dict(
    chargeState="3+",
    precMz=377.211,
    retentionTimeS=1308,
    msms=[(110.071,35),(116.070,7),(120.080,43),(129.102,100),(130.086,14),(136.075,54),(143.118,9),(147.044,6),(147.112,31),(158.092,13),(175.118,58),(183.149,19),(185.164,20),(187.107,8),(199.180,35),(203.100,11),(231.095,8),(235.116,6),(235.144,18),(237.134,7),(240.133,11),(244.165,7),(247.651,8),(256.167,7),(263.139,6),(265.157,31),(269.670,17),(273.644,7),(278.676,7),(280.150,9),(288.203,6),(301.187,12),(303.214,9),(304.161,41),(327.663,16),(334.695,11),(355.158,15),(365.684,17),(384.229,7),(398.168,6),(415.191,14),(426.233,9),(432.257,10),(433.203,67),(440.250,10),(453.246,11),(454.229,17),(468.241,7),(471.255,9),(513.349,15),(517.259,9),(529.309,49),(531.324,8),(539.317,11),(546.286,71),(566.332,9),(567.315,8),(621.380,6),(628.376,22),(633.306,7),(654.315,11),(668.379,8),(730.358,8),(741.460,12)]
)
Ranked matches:
1. QKDVLLEER, probability 99%
Modified residues: none; Elemental formula: C48H84N14O17; Monoisotopic mass: 1128.6139 Da; Bond coverage: 5 of 8; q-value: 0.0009; Protein's organism: Homo sapiens; Measured neutral mass: 1128.611 Da
Annotated peaks:
m/z 546.286: y4+
m/z 433.203: y3+
m/z 175.118: y1+
m/z 120.080: b2-H2O++
m/z 304.161: y2+
m/z 454.229: b4-NH3+
m/z 355.158: b3-NH3+
m/z 415.191: y3-H2O+
m/z 158.092: y1-NH3+
m/z 240.133: b2-NH3+
m/z 453.246: b4-H2O+
m/z 566.332: b5-H2O+
m/z 471.255: b4+
m/z 567.315: b5-NH3+
m/z 273.644: y4++

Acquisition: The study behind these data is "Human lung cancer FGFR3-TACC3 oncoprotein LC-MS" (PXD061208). Derived from Homo sapiens. Sample conditions: strain: A549; material: cell lysate immunoprecipitate; genotype: FGFR3 overexpression; extract: anti-FLAG immunoprecipitation. Proteins were subjected to digestion with trypsin. Acquired on Orbitrap Exploris 480 with HCD.